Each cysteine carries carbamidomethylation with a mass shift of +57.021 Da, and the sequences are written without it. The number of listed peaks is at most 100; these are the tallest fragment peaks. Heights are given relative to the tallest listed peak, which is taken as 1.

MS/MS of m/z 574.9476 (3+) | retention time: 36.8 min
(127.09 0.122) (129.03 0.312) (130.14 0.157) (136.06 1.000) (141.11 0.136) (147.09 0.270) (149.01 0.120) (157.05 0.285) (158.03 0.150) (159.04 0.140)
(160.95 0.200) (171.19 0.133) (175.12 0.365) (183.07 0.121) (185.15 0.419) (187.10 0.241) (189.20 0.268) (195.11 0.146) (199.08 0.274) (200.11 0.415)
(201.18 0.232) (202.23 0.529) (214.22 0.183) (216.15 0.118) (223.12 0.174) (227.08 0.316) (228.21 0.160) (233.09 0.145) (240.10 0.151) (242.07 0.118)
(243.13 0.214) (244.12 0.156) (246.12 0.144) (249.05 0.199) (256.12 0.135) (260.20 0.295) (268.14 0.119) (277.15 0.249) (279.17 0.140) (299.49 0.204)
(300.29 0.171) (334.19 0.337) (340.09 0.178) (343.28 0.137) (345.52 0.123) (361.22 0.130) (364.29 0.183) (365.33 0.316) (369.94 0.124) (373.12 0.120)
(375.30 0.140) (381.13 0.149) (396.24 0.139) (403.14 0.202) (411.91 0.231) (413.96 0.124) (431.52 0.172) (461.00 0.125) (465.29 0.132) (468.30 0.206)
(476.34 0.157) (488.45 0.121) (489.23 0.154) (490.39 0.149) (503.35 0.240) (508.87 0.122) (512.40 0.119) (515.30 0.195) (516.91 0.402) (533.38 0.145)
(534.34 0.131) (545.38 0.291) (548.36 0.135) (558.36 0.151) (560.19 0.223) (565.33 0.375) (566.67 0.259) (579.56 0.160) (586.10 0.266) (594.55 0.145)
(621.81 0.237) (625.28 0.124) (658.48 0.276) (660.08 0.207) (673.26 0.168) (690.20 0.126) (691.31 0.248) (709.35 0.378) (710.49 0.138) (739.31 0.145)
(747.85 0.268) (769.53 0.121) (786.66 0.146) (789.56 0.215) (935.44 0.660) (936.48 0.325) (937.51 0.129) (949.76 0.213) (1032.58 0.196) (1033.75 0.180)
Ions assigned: 136.06 = immonium Y, 935.44 = y8, 516.91 = y9^2, 709.35 = y6, 565.33 = y10^2, 334.19 = b3-18, 936.48 = y8+i, 129.03 = y1-18, 147.09 = y1, 189.20 = b2, 691.31 = b6 or y6-18, 468.30 = y8^2, 1032.58 = y9, 489.23 = y4, 739.31 = b13^2, 246.12 = y2, 710.49 = y6+i, 465.29 = b4
Suggested sequence: TSYLEPPPEGYENVK
Estimated probability: 99%
Precursor error: +3.6 ppm
Cleavages seen: 9 of 14
Stretches of unproven order: T1-S2, Y3-L4, P8-E9, G10-Y11, E12-N13

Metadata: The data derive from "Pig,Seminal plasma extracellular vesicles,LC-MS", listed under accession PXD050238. This one is from Sus scrofa domesticus. Recorded for this sample: strain: Yorkshire; material: seminal plasma extracellular vesicles; extract: ultracentrifugation-isolated vesicles, urea lysis, FASP trypsin digest. The enzyme used for digestion was trypsin. Peptides were fragmented with HCD and the spectra were recorded on Orbitrap Fusion. Fragment m/z values are accurate only to about 0.5.